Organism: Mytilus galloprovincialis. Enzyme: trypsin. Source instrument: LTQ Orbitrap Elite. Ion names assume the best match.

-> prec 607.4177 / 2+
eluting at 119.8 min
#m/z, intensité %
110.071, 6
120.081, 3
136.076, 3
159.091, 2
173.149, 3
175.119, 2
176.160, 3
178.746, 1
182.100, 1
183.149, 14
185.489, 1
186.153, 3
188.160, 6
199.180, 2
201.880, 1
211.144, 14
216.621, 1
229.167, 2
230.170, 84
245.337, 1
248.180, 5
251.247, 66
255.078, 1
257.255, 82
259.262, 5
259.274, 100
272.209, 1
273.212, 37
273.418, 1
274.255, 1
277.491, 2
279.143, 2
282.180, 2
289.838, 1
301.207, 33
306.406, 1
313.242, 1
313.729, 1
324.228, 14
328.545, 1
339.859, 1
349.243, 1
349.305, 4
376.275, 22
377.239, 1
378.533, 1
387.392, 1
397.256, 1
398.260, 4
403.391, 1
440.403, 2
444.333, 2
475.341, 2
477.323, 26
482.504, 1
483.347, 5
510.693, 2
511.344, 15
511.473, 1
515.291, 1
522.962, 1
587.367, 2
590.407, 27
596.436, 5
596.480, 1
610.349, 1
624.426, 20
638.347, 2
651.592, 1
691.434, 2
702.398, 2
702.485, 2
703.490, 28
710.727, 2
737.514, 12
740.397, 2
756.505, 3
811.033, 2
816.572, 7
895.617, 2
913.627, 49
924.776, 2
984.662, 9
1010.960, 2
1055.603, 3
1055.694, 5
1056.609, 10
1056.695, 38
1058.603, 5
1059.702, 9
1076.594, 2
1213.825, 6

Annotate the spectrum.
230.170 whole tag
913.627 y6
273.212 a1
301.207 b1
703.490 y4
590.407 y3
477.323 y2
376.275 y1
624.426 b4
511.344 b3
324.228 int. PIL
737.514 b5
816.572 y5
1213.825 precursor
596.436 a4
483.347 a3
398.260 b2
895.617 y6-18

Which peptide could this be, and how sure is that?
[TMT6plex]-APILITK[TMT6plex] - very strong

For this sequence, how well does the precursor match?
The computed m/z is 607.4178; the error is therefore -0.2 ppm.

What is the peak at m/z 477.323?
Assignment for m/z 477.323: y2, i.e. the last 2 residues (TK), charge 1+.

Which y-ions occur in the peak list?
y1, y2, y3, y4, y5 and y6.

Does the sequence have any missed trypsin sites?
The peptide contains none.